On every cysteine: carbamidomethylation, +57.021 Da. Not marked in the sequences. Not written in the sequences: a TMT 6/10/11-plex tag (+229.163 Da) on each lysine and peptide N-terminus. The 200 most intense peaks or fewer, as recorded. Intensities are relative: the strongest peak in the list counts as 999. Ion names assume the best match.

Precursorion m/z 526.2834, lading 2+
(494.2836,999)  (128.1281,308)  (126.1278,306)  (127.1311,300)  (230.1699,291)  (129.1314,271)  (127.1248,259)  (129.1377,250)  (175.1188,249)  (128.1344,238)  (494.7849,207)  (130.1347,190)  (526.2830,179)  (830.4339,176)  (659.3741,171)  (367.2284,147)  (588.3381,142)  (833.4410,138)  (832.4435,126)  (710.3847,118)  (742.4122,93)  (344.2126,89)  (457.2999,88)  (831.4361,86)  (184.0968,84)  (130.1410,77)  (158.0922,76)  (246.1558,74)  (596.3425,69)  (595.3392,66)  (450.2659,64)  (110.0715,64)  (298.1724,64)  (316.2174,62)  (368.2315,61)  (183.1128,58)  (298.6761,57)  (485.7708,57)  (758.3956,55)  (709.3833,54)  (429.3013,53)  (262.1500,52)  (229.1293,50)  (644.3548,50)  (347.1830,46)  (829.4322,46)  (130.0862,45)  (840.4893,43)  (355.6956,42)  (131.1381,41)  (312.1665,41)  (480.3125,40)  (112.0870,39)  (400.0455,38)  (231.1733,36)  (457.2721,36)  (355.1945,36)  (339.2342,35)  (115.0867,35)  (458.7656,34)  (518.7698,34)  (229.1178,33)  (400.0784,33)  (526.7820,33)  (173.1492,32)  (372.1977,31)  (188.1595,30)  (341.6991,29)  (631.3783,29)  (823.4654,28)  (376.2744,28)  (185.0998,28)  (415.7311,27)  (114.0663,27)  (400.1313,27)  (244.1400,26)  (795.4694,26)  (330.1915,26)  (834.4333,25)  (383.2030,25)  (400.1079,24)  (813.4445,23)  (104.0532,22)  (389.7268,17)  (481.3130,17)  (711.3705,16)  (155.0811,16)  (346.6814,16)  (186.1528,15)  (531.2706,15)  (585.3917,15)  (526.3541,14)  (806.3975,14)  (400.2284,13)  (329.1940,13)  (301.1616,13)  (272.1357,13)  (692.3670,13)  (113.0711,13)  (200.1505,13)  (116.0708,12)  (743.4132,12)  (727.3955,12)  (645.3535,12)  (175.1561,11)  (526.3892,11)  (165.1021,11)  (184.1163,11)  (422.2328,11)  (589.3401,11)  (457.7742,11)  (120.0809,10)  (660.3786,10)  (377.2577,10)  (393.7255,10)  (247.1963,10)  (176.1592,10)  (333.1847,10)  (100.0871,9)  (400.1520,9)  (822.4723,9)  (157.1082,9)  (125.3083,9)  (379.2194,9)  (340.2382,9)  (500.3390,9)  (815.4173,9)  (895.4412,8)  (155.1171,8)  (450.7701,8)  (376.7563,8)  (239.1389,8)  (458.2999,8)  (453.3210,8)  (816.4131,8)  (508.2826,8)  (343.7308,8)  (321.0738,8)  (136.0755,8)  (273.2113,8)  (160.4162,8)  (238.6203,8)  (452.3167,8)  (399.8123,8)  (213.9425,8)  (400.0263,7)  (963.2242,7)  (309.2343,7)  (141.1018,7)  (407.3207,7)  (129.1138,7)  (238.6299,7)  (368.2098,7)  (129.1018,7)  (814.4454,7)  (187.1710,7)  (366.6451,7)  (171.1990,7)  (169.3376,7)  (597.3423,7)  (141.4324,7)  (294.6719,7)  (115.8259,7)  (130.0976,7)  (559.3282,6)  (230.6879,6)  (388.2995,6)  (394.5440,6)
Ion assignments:
* 175.1188 = y1+
* 246.1558 = y2+
* 344.2126 = b1+
* 457.2999 = b2+
* 588.3381 = b3+
* 659.3741 = b4+
* 157.1082 = y1-H2O+
* 158.0922 = y1-NH3+
* 229.1293 = y2-NH3+
* 329.1940 = y3-CH4SO+
* 400.2284 = y4-CH4SO+
* 531.2706 = y5-CH4SO+
* 644.3548 = y6-CH4SO+
* 742.4122 = b5-CH4SO+
* 813.4445 = b6-CH4SO+
* 316.2174 = a1+
* 429.3013 = a2+
* 631.3783 = a4+
* 494.2836 = precursor-CH4SO++
* 526.2830 = precursor++
* 104.0532 = imm M
* 112.0870 = imm R-NH3
* 129.1138 = imm R
* 230.1699 = tag ion
* 126.1278 = tag reporter
* 127.1248 = tag reporter
* 127.1311 = tag reporter
* 128.1281 = tag reporter
* 128.1344 = tag reporter
* 129.1314 = tag reporter
* 129.1377 = tag reporter
* 130.1347 = tag reporter
* 130.1410 = tag reporter
* 131.1381 = tag reporter
* 231.1733 = tag ion M+1
* 458.2999 = b2+ M+1
* 494.7849 = precursor-CH4SO++ M+1
* 526.7820 = precursor++ M+1
* 589.3401 = b3+ M+1
* 645.3535 = y6-CH4SO+ M+1
* 660.3786 = b4+ M+1
* 743.4132 = b5-CH4SO+ M+1
* 814.4454 = b6-CH4SO+ M+1
What it could be:
1. NLMAM(ox)AR, probability 0.98
Modifications: oxidation on M5; Monoisotopic mass: 1050.5517 Da; Error: +0.5 ppm; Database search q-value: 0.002; Order not fixed by the main ion series: none

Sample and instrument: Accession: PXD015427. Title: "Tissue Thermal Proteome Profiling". Origin (species): Rattus norvegicus. Protein cleavage by trypsin. MS/MS on Q Exactive, fragmentation by HCD.